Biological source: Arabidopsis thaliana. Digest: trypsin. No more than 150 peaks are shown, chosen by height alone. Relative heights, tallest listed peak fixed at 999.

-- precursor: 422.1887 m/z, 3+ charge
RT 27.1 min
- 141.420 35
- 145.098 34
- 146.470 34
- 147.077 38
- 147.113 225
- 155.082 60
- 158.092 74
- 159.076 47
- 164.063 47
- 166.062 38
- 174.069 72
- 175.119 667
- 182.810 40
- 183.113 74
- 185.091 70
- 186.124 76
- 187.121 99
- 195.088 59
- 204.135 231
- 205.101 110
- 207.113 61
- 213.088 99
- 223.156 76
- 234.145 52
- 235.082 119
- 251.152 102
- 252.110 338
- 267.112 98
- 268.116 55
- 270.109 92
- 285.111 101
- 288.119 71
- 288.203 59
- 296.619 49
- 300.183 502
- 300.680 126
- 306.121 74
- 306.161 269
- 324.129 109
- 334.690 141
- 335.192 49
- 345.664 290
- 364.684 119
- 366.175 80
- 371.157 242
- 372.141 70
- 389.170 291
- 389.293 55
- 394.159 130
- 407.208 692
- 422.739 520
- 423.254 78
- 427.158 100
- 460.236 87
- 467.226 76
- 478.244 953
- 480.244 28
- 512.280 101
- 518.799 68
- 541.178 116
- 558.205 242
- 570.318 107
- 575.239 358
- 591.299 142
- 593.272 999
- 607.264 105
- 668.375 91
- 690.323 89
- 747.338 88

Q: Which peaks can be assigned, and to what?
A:
- int GP, 155.082
- y1-NH3, 158.092
- y1, 175.119
- int PD-CO, 185.091
- b3++, 195.088
- int PD, 213.088
- b2-NH3, 235.082
- b2, 252.110
- int HE, 267.112
- int GPD, 270.109
- b5++, 288.119
- int HEG-H2O, 306.121
- y2, 306.161
- int HEG, 324.129
- y6++, 345.664
- b3-H2O, 371.157
- b3-NH3, 372.141
- b3, 389.170
- b7++, 394.159
- y3, 407.208
- y4-H2O, 460.236
- y4, 478.244
- b5-NH3, 558.205
- b5, 575.239
- y5, 593.272
- y6, 690.323
- y7, 747.338

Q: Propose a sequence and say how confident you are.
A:
#1 NHHEGPDATMR, almost certain, 99%

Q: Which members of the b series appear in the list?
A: b2, b3, b5 and b7.

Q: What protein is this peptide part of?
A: DExH-box ATP-dependent RNA helicase DExH12 (BRR2A, Q9SYP1), residues 1390 to 1400; number of other genes with the same peptide: 3.

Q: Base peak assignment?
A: m/z 593.272: y5, the last 5 residues (DATMR), charge 1+.